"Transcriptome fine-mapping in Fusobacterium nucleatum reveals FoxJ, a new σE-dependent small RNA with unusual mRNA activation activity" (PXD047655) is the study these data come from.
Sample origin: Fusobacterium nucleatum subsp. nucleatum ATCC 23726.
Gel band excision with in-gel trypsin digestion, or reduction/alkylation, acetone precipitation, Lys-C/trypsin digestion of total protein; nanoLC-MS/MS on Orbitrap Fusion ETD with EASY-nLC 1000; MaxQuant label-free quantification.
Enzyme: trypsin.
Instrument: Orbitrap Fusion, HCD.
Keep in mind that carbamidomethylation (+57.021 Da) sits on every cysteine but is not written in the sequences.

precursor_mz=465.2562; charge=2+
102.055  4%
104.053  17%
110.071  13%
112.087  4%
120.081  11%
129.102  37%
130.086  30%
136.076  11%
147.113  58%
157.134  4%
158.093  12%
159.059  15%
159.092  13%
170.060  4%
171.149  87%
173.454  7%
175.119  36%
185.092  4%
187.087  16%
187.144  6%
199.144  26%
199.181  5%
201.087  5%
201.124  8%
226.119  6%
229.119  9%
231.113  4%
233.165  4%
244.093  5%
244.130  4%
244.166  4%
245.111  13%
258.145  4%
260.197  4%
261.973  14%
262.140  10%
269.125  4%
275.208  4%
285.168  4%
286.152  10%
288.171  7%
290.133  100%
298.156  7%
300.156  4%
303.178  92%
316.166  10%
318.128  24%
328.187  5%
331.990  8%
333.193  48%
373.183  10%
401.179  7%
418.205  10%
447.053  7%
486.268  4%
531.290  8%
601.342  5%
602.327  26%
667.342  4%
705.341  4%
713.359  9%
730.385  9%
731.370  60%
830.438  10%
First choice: VVENIAER 0.90
Elemental formula: C39H68N12O14
Calculated monoisotopic mass: 928.4978 Da
Precursor error: +0.1 ppm
Cleavages seen: 4 of 7
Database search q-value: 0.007
Precursor neutral mass: 928.498 Da
Order not fixed by the main ion series: N4-E7
Peaks accounted for:
171.149 a2
731.370 y6
175.119 y1
602.327 y5
199.144 b2
158.093 y1-NH3
830.438 y7
286.152 y2-H2O
713.359 y6-H2O
328.187 b3
102.055 immonium E
112.087 immonium R-NH3